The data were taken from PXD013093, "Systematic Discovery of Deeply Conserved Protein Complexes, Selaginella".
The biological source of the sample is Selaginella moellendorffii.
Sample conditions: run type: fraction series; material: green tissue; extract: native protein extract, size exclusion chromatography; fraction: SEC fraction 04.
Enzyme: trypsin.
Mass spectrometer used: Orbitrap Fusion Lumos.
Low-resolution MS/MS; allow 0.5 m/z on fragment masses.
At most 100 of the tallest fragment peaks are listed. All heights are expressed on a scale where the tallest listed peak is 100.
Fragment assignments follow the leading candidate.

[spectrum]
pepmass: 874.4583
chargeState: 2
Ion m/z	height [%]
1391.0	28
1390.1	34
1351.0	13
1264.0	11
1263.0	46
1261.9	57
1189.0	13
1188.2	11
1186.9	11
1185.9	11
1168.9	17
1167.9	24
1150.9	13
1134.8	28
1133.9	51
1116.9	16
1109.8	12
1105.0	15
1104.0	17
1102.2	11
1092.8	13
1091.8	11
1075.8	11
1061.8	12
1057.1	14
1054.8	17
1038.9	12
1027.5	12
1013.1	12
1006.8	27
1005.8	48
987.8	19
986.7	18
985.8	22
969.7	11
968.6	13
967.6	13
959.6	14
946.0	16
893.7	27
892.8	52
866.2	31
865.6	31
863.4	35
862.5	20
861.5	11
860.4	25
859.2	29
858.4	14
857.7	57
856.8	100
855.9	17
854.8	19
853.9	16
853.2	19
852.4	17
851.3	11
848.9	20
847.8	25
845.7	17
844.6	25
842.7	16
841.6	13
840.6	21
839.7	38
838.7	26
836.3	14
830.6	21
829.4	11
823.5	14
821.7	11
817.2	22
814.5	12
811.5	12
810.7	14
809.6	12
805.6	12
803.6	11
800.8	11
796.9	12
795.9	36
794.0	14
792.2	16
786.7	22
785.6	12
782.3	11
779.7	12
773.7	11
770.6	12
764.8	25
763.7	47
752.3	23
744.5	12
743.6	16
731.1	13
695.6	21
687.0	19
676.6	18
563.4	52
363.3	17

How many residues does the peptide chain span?
The peptide has 16 residues.

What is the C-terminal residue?
Residue: lysine (K).

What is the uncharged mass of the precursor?
Result 1746.902 Da; calc: (m/z − 1.00728) × 2.

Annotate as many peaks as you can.
856.8 (b8) | 857.7 (b8 M+1) | 1261.9 (y11) | 892.8 (y8) | 563.4 (y5) | 1133.9 (y10) | 1005.8 (y9) | 763.7 (y7) | 1263.0 (y11 M+1) | 795.9 (y14 2+) | 1390.1 (y12) | 865.6 (precursor-H2O 2+) | 1391.0 (y12 M+1) | 1134.8 (y10 M+1) | 1006.8 (y9 M+1) | 893.7 (y8 M+1) | 838.7 (b8-H2O) | 764.8 (y7 M+1) | 1167.9 (b11-H2O) | 752.3 (y13 2+) | 985.8 (b9) | 695.6 (y12 2+) | 987.8 (y9-H2O) | 676.6 (y6) | 986.7 (b9 M+1) | 1054.8 (b10-H2O) | 363.3 (y3) | 743.6 (b7) | 1185.9 (b11)

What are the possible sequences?
ASSIQQQLESLSLSEK, probability 99%

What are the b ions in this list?
b7, b8, b9 and b11.

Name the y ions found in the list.
y3, y5, y6, y7, y8, y9, y10, y11, y12, y13 and y14.

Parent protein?
Ribonuclease (SELMODRAFT_165776, D8QXD4), residues 727 to 742 (other genes whose proteins hold it: 1).

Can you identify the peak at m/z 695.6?
What appears at m/z 695.6 is y12 2+, namely the last 12 residues (QQQLESLSLSEK), charge 2+.